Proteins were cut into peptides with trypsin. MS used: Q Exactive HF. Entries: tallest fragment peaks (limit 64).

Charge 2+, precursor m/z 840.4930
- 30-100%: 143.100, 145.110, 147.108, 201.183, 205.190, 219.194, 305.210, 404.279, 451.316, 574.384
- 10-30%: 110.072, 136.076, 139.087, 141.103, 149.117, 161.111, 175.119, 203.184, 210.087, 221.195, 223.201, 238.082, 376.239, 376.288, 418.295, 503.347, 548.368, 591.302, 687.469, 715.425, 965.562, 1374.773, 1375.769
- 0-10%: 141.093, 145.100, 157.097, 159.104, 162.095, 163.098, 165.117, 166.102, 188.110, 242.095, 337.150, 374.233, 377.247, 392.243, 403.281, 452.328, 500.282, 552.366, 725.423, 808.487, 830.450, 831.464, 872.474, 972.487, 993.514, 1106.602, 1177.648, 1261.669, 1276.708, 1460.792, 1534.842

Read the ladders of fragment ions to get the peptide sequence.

For the precursor at m/z 840.4930 in charge state 2+, the neutral mass is 1678.971 Da.

y series (read from the C-terminus; start 19.018, water plus a proton):
y1 451.316: +432.298 = K(+304.21)
y2 552.366: +101.050 = T
y3 715.425: +163.059 = Y
y4 830.450: +115.025 = D
y5 993.514: +163.064 = Y
y6 1106.602: +113.088 = L/I
y7 1177.648: +71.046 = A
y8 1276.708: +99.060 = V
How far from the last y ion to MH+? 403.27 = V with the terminal +304.21

Start at 1.007 (a proton) and follow the b series from the N-terminus:
b1 404.279: +403.272 = V with the terminal +304.21
b2 503.347: +99.068 = V
b3 574.384: +71.037 = A
b4 687.469: +113.085 = L/I
b6 965.562: +278.093 = a gap consistent with D + Y, or F + M, or M + M(+15.99)
Delta (MH+ - H2O - last b): 696.41 = an unassigned stretch

[+304.2054]-VVAIYDYTK[+304.2054] matches; calculated mass 1678.976 Da. The ladders do not distinguish L from I.

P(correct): 99%
Identified fragments: 451.316 -> y1; 552.366 -> y2; 715.425 -> y3; 830.450 -> y4; 993.514 -> y5; 1106.602 -> y6; 1177.648 -> y7; 1276.708 -> y8; 404.279 -> b1; 503.347 -> b2; 574.384 -> b3; 687.469 -> b4; 965.562 -> b6; 376.288 -> a1; 136.076 -> immonium Y; 305.210 -> cleaved tag